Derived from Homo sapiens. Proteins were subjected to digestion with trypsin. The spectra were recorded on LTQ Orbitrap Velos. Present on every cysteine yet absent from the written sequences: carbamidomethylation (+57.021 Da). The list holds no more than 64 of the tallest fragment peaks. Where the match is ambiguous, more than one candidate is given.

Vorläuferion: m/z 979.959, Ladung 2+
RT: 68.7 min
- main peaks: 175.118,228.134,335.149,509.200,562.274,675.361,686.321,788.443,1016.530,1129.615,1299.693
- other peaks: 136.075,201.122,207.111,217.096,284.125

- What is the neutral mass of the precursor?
  By the relation M = (m/z − 1.00728) × 2, M is 1957.903 Da.

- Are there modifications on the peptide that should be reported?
  Reportable modification: yes; cyclisation to pyroglutamate on the N-terminus and oxidation on M7.

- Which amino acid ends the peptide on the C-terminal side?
  Arginine, i.e. R.

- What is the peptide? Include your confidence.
  (-17.03)-QYFSSSM(+15.99)LNNIINLCR (confident)

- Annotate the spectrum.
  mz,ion
136.075,Y immonium
175.118,y1
228.134,LN internal
335.149,y2
509.200,b4
562.274,y4
675.361,y5
788.443,y6
1016.530,y8
1129.615,y9

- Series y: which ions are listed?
  y1, y2, y4, y5, y6, y8 and y9.

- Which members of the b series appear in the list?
  b4.